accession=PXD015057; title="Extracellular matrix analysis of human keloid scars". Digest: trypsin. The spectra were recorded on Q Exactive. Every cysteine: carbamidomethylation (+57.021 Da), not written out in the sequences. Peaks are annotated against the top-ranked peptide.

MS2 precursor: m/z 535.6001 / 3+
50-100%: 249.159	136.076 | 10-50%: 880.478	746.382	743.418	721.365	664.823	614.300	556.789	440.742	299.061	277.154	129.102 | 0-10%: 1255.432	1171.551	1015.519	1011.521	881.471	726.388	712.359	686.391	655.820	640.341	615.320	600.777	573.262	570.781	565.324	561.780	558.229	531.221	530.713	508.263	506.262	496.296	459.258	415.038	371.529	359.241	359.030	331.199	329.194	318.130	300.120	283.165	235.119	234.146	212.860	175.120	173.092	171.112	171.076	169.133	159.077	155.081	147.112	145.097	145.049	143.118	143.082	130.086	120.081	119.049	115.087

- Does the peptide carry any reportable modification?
  Negative.

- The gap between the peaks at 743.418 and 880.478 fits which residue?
  They sit 137.060 apart, and that matches histidine (H) (residue mass 137.059).

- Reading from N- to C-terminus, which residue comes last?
  Lysine, symbol K.

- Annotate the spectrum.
  y1 (147.112); y2 (234.146); y5 (459.258); y7 (686.391); y8 (743.418); y9 (880.478); y9^2 (440.742); y10 (1011.521); y10^2 (506.262); y11^2 (570.781); y12^2 (614.300); y13^2 (664.823); y14^2 (721.365); b2 (277.154); y1-18 (129.102); y1-17 (130.086); y4-17^2 (173.092); y8-17 (726.388); y11-18^2 (561.780); y13-18^2 (655.820); y14-18^2 (712.359); a2 (249.159); int PG (155.081); int AS (159.077); int TSE-18 (300.120); int TSE (318.130); imm. Y (136.076)

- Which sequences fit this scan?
  YLTSEMHGARPGASK (confidence 0.99)